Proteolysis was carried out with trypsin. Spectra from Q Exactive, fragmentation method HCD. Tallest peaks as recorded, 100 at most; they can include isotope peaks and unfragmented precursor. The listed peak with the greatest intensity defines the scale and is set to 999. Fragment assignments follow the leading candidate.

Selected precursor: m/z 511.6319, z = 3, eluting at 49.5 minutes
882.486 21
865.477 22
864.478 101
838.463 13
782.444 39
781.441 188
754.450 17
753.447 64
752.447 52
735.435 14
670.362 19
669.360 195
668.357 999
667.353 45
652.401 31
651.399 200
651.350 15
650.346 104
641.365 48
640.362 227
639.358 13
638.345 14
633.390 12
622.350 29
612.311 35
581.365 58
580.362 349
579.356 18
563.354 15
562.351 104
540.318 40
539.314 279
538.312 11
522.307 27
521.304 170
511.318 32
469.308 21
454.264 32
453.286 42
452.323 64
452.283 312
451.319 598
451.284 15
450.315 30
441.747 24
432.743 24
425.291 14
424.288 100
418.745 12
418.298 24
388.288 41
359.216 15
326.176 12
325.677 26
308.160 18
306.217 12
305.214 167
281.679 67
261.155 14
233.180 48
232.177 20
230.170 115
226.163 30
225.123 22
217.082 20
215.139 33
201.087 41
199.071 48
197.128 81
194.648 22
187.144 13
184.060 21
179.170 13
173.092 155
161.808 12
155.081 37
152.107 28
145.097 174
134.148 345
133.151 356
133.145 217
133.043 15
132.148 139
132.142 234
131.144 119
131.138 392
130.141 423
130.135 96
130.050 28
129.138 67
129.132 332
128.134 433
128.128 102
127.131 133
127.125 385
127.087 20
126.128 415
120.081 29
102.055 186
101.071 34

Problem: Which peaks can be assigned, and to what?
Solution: 451.319 y1 +K[TMTpro], 226.163 y1^2, 580.362 y2 +E, 651.399 y3 +A, 752.447 y4 +T, 452.283 b1 +[TMTpro]-F, 539.314 b2 +S, 668.357 b3 +E, 781.441 b4 +L, 882.486 b5 +T, 562.351 y2-H2O, 281.679 y2-H2O^2, 633.390 y3-H2O, 521.304 b2-H2O, 650.346 b3-H2O, 864.478 b5-H2O, 424.288 a1, 640.362 a3, 753.447 a4, 145.097 internal TA-CO, 155.081 internal TA-H2O, 173.092 internal TA, 187.144 internal LT-CO, 197.128 internal LT-H2O, 199.071 internal SE-H2O, 201.087 internal AE, 215.139 internal LT, 217.082 internal SE, 102.055 imm. E, 120.081 imm. F, 305.214 intact tag, 126.128 reporter, 127.125 reporter, 127.131 reporter, 128.128 reporter, 128.134 reporter, 129.132 reporter, 129.138 reporter, 130.135 reporter, 130.141 reporter, 131.138 reporter, 131.144 reporter, 132.142 reporter, 132.148 reporter, 133.145 reporter, 133.151 reporter, 134.148 reporter, 306.217 intact tag 13C, 425.291 a1 13C, 452.323 y1 13C, 453.286 b1 13C, 522.307 b2-H2O 13C, 540.318 b2 13C, 563.354 y2-H2O 13C, 581.365 y2 13C, 641.365 a3 13C, 651.350 b3-H2O 13C, 652.401 y3 13C, 669.360 b3 13C, 670.362 b3 13C2, 754.450 a4 13C, 782.444 b4 13C, 865.477 b5-H2O 13C

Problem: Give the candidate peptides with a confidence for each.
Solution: [TMTpro]-FSELTAEK[TMTpro] (prob. 0.99)

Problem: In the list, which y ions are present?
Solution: y1, y2, y3 and y4.

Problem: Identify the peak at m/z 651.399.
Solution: m/z 651.399 is labelled y3, which refers to the last 3 residues (AEK), charge 1+.

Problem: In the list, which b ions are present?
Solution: b1, b2, b3, b4 and b5.

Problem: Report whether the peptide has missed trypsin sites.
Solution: None.